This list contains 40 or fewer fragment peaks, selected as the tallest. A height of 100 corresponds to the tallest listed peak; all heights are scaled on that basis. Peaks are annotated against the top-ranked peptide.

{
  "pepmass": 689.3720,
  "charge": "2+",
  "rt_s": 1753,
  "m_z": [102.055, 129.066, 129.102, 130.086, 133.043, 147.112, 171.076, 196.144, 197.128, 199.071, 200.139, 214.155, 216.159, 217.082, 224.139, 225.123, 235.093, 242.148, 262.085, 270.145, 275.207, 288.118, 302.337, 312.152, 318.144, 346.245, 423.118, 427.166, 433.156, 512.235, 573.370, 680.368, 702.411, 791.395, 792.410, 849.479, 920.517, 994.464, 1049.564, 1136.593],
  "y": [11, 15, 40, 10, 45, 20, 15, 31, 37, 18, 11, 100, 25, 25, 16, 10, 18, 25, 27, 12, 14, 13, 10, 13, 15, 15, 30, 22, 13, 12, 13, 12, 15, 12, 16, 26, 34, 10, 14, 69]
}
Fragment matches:
| m/z | ion |
|---|---|
| 102.055 | imm. E |
| 129.102 | y1-H2O |
| 130.086 | y1-NH3 |
| 147.112 | y1 |
| 199.071 | internal-SE-H2O |
| 200.139 | internal-AK |
| 214.155 | a2 |
| 217.082 | internal-SE |
| 224.139 | b2-H2O |
| 225.123 | b2-NH3 |
| 242.148 | b2 |
| 275.207 | y2 |
| 288.118 | internal-SEA |
| 312.152 | b3-NH3 |
| 346.245 | y3 |
| 512.235 | b5-NH3 |
| 573.370 | y5 |
| 680.368 | prec-H2O++ |
| 702.411 | y6 |
| 849.479 | y7 |
| 920.517 | y8 |
| 1049.564 | y9 |
| 1136.593 | y10 |
Call: QISEAFENLAKK
Confidence in the match: low, 50%
Could also be: QISEAFENIAKK, low, 50%
Mass alone cannot separate the I and L versions.
Neutral mass: 1376.729 Da

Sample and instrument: The sample was taken from Giardia duodenalis assemblage B. Experimental condition: strain: WBC6; material: trophozoites; genotype: wild type (untransfected); medium: modified TYI-S-33. Protease for the digest: trypsin. Instrument used: Q Exactive HF. Fragmentation used: HCD.